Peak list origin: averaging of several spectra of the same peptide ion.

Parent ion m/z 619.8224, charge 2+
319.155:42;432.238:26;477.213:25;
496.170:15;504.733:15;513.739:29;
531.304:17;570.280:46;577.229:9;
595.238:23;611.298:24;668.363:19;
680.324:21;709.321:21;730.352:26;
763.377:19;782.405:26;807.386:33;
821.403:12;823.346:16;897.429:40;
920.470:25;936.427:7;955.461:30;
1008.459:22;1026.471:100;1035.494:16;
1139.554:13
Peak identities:
| m/z | ion |
|---|---|
| 319.16 | y3 +N[Deamidated]GK |
| 432.24 | y4 +I |
| 531.30 | y5 +V |
| 668.36 | y6 +H |
| 782.41 | y7 +N |
| 897.43 | y8 +D |
| 1026.47 | y9 +E |
| 513.74 | y9 2+ |
| 1139.55 | y10 +I |
| 570.28 | y10 2+ |
| 807.39 | b7 |
| 920.47 | b8 +I |
| 1035.49 | b9 +N[Deamidated] |
| 1008.46 | y9-H2O |
| 504.73 | y9-H2O 2+ |
| 611.30 | parent-NH3 2+ |
| 496.17 | internal EDNH |
Top hit: VIEDNHVIN[Deamidated]GK
Certainty: 99%
Mods: deamidation on N9; Elemental formula: C53H87N15O19; Calculated monoisotopic mass: 1237.6303 Da; Bond coverage: 9 of 10; Residues whose order the peaks leave open: G10-K11

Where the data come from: The sample material stems from Zea mays. Ions fragmented via CID.